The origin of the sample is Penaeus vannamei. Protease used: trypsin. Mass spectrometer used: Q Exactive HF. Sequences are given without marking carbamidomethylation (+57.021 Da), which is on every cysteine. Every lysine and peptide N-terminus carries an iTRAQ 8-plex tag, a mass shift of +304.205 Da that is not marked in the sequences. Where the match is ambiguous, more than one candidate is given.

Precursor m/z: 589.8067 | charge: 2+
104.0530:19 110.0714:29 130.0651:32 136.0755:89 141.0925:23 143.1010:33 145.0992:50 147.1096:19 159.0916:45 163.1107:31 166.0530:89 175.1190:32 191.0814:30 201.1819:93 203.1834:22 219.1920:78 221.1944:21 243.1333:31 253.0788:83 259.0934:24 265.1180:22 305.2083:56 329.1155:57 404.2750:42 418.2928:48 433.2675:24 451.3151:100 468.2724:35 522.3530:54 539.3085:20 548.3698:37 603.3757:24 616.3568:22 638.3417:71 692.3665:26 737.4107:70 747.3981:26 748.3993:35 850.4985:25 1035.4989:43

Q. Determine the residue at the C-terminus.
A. Methionine (M).

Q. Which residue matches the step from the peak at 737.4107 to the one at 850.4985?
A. The spacing comes out at 113.0878. That corresponds to leucine or isoleucine (L/I), residue mass 113.0841.

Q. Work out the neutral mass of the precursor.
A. The m/z less the proton mass (1.00728), all multiplied by 2, is 1177.599 Da.

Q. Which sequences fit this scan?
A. GFEVIYM[Oxidation] - secure

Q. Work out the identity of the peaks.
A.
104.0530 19 immonium M
110.0714 29 none
130.0651 32 none
136.0755 89 immonium Y
141.0925 23 none
143.1010 33 none
145.0992 50 none
147.1096 19 none
159.0916 45 none
163.1107 31 none
166.0530 89 y1
175.1190 32 none
191.0814 30 none
201.1819 93 none
203.1834 22 none
219.1920 78 none
221.1944 21 none
243.1333 31 none
253.0788 83 none
259.0934 24 none
265.1180 22 y2-CH4SO
305.2083 56 none
329.1155 57 y2
404.2750 42 none
418.2928 48 none
433.2675 24 none
451.3151 100 none
468.2724 35 none
522.3530 54 none
539.3085 20 none
548.3698 37 none
603.3757 24 none
616.3568 22 none
638.3417 71 b3
692.3665 26 none
737.4107 70 b4
747.3981 26 none
748.3993 35 none
850.4985 25 b5
1035.4989 43 none

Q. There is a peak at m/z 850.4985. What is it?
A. At m/z 850.4985: b5, corresponding to the first 5 residues (GFEVI), charge 1+.